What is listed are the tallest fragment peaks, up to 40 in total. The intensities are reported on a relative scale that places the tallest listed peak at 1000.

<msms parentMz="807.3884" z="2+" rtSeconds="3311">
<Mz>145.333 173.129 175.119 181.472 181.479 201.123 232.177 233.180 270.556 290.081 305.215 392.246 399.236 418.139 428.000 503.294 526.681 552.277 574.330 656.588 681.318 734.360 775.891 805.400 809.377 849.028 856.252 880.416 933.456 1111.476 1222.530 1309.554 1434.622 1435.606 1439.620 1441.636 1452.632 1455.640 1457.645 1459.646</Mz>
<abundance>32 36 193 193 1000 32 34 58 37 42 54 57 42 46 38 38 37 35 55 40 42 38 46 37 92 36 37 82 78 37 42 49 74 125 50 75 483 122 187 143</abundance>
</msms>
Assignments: [(175.12, "y(1)"), (503.29, "y(4)"), (574.33, "y(5)"), (734.36, "y(6)"), (805.40, "y(7)"), (933.46, "y(8)"), (1222.53, "y(10)"), (392.25, "b(1)"), (552.28, "b(2)"), (681.32, "b(3)"), (809.38, "b(4)"), (880.42, "b(5)"), (1111.48, "b(7)"), (399.24, "y(3)-NH3"), (418.14, "int(C[Carbamidomethyl]EQ)"), (305.22, "tag ion")]
Best hit: [TMTpro]-SC[Carbamidomethyl]EQAC[Carbamidomethyl]ASLQR
Certainty: firm
Other contenders: none
Modifications: a TMTpro tag on the N-terminus, carbamidomethylation on C2 and carbamidomethylation on C6; Chemical formula: C57[13C]7H109N19[15N]2O23S2; Theoretical neutral mass: 1612.7622 Da; Matched intensity: 24%; Protein's organism: Mus musculus

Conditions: The study's record names Homo sapiens and Mus musculus. Sample conditions: run type: fraction series; material: hippocampus; tmt channels: wild type and Crbn knockout mice (4 each); fraction: 14. The digesting enzyme was trypsin. Instrument used: Orbitrap Eclipse. Fragmentation used: HCD.